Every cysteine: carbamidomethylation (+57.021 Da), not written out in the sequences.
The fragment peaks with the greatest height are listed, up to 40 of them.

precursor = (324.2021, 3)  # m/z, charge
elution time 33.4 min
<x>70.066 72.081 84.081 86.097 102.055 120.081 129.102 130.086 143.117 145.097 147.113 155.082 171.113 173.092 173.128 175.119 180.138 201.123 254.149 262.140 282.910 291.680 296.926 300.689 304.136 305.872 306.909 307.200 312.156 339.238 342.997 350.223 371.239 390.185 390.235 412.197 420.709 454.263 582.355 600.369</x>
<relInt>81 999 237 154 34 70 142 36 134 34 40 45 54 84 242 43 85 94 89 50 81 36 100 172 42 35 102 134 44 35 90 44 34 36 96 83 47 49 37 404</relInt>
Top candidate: VATVPIKDK
How sure: 99%
Modified residues: none
Monoisotopic mass: 969.5859 Da
Precursor error: -1.5 ppm
Matched intensity: 76%
Stretches of unproven order: V1-A2, P5-I6
Fragment matches: [(70.07, "imm(P)"), (72.08, "imm(V)"), (84.08, "imm(K-NH3)"), (86.10, "imm(L/I)"), (129.10, "y1-H2O"), (130.09, "y1-NH3"), (143.12, "a2"), (145.10, "internal AT-CO"), (147.11, "y1"), (155.08, "internal AT-H2O"), (171.11, "b2"), (173.09, "internal AT"), (173.13, "internal TV-CO"), (201.12, "internal TV"), (254.15, "b3-H2O"), (262.14, "y2"), (291.68, "y5-H2O^2"), (300.69, "y5^2"), (339.24, "internal PIK"), (350.22, "y6^2"), (390.24, "y3"), (454.26, "internal PIKD"), (582.36, "y5-H2O"), (600.37, "y5")]

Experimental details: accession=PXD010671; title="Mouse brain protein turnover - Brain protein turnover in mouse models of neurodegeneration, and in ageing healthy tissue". Species: Mus musculus. Sample details: medium: heavy lysine (13C6-lysine) diet. The peptides come from proteins digested with trypsin. How were the spectra acquired? On Q Exactive, using HCD.